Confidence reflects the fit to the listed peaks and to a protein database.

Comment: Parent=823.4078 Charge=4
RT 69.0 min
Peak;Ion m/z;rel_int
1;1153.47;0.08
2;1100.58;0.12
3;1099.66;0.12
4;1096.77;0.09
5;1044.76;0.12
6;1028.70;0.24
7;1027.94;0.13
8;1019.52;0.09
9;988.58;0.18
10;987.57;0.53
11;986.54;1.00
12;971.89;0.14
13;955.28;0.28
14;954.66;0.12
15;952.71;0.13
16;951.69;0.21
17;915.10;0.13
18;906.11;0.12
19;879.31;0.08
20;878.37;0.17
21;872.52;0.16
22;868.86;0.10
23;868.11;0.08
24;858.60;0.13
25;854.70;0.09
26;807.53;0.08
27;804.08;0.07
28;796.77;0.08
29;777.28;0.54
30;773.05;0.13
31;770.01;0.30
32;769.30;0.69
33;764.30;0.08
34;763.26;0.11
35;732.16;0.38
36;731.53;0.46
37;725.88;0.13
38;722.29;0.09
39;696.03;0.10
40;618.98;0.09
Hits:
* ADNKFNKEQQN[+0.9840]AFYEILHLPNLTEEQR, probability 0.25
* ADN[+0.9840]KFNKEQQNAFYEILHLPNLTEEQR, probability 0.15
* ADNKFN[+0.9840]KEQQNAFYEILHLPNLTEEQR, probability 0.15
* ADNKFNKEQQ[+0.9840]NAFYEILHLPNLTEEQR, probability 0.10
Too few site-determining ions to place the modification firmly.
Measured neutral mass: 3289.602 Da
Peak assignments for the first candidate: 986.54 (y8), 1099.66 (y9), 618.98 (y10++), 732.16 (y12++), 796.77 (y13++), 878.37 (y14++), 951.69 (y15++), 1044.76 (y17++), 868.11 (y21+++), 915.10 (b15++), 1027.94 (b17++), 1096.77 (b18++), 731.53 (b18+++), 769.30 (b13++ or b19+++), 906.11 (b15-H2O++ or y22+++), 987.57 (y8 M+1)

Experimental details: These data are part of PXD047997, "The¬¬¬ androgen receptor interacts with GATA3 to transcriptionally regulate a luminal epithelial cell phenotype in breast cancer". The origin of the sample is Homo sapiens. The sample: material: breast cancer cell line chromatin; extract: chromatin immunoprecipitation (RIME). The digest was prepared with trypsin. Spectra from LTQ Orbitrap Velos, fragmentation method CID. Low-resolution MS/MS; allow 0.5 m/z on fragment masses.